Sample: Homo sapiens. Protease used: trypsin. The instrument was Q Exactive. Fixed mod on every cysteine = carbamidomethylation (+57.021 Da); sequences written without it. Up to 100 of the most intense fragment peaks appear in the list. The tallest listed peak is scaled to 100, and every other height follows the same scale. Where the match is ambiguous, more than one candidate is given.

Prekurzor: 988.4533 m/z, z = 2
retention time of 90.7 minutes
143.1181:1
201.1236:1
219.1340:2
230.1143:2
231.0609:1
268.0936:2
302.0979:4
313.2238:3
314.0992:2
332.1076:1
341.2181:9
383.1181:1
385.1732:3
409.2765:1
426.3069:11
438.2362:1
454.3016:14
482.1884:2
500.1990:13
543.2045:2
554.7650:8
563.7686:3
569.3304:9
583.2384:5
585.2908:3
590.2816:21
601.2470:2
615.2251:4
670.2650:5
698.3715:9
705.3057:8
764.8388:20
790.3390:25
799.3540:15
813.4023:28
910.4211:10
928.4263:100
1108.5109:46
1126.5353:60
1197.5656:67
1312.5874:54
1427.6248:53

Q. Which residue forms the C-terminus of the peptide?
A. Threonine (T)

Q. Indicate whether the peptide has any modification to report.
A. No, none to report.

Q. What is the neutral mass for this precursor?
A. The value is 1974.892 Da, the product of (m/z − 1.00728) and 2.

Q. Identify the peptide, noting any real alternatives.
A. LGLGIDEDDPTADDTSAAVT (prob. 99%)

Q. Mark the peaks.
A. a_2 143.1181, y_2-H2O 201.1236, y_2 219.1340, internal SAA 230.1143, internal DD 231.0609, internal ADD 302.0979, a_4 313.2238, internal DDT-H2O 314.0992, internal DDT 332.1076, b_4 341.2181, internal DPTA 385.1732, a_5 426.3069, b_5 454.3016, internal PTADD 500.1990, b_6 569.3304, internal PTADDT 601.2470, b_7 698.3715, b_8 813.4023, b_9-H2O 910.4211, b_9 928.4263, b_11-H2O 1108.5109, b_11 1126.5353, b_12 1197.5656, b_13 1312.5874, b_14 1427.6248

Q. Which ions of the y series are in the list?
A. y2.

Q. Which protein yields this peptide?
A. Heat shock protein HSP 90-alpha (HSP90AA1, P07900), residues 694 to 713.

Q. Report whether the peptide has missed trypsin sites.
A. None.

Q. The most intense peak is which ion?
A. m/z 928.4263, ion b_9, the first 9 residues (LGLGIDEDD), charge 1+.